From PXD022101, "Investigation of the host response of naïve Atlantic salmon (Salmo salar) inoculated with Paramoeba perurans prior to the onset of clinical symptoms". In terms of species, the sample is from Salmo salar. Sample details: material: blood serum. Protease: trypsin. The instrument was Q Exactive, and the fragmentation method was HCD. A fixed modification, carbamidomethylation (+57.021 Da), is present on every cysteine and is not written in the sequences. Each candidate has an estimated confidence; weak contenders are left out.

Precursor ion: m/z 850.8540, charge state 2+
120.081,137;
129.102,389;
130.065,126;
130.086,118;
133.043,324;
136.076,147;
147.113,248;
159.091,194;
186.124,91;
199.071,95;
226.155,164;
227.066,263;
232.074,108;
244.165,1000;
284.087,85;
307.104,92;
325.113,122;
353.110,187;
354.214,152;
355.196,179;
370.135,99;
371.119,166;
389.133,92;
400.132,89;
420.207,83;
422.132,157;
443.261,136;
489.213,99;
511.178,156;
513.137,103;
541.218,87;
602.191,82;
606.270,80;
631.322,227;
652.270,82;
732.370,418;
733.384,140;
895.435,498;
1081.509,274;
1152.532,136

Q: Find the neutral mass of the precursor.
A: From (m/z − 1.00728) × 2 we get 1699.693 Da.

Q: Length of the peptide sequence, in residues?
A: Its length is 15 residues.

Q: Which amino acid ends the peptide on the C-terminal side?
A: That is lysine (K).

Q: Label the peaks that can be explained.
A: 244.165 = y2, 895.435 = y8, 732.370 = y7, 129.102 = y1-H2O, 133.043 = imm. C(cam), 1081.509 = y9, 227.066 = b2-H2O, 147.113 = y1, 631.322 = y6, 159.091 = imm. W, 355.196 = y3-NH3, 371.119 = b4-H2O, 226.155 = y2-H2O, 354.214 = y3-H2O, 136.076 = imm. Y, 443.261 = y4, 130.086 = y1-NH3, 232.074 = internal-CA, 389.133 = b4, 284.087 = b3-H2O, 602.191 = b6-H2O

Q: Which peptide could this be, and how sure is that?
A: EDGSCAWYTGMAQPK (confidence 0.99)